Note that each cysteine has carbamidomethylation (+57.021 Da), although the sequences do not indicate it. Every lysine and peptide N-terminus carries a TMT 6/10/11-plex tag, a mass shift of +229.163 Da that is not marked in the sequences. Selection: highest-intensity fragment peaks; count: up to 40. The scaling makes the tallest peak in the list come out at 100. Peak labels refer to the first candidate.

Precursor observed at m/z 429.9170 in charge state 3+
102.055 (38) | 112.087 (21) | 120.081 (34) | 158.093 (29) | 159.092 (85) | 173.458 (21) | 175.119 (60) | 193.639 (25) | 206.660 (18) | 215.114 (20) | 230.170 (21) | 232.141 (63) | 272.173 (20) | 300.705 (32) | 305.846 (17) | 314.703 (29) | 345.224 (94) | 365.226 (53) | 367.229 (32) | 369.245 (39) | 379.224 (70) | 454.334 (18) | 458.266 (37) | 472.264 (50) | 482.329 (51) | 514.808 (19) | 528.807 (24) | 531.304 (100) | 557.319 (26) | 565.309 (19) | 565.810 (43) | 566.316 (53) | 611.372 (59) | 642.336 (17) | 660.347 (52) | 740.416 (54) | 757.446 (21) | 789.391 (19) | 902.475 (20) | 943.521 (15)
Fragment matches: 175.119 y(1) +R | 232.141 y(2) +G | 345.224 y(3) +L | 531.304 y(4) +W | 660.347 y(5) +E | 789.391 y(6) +E | 902.475 y(7) +L | 193.639 b(1)²⁺ +R | 314.703 b(3)²⁺ +LE | 757.446 b(4) +E | 379.224 b(4)²⁺ | 943.521 b(5) +W | 472.264 b(5)²⁺ | 528.807 b(6)²⁺ +L | 557.319 b(7)²⁺ +G | 158.093 y(1)-NH3 | 215.114 y(2)-NH3 | 642.336 y(5)-H2O | 482.329 b(2)-NH3 | 611.372 b(3)-NH3 | 740.416 b(4)-NH3 | 102.055 Imm-E | 112.087 Imm-R-NH3 | 159.092 Imm-W | 230.170 whole tag
Candidate sequences:
  RLEEWLGR (confidence 99%)
Modified residues: only the fixed ones
Chemical formula: C55[13C]4H95N16[15N]O15
Calculated monoisotopic mass: 1286.7298 Da
Error: -0.5 ppm
Share of listed intensity explained: 70%
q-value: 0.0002
Protein: Methionine--tRNA ligase, cytoplasmic (MARS1, P56192)
Protein positions: 460-467

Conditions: Organism: Homo sapiens. Experimental condition: material: sperm from semen; clinical group: normal. enzyme=trypsin. Instrument and fragmentation method: Orbitrap Fusion, HCD.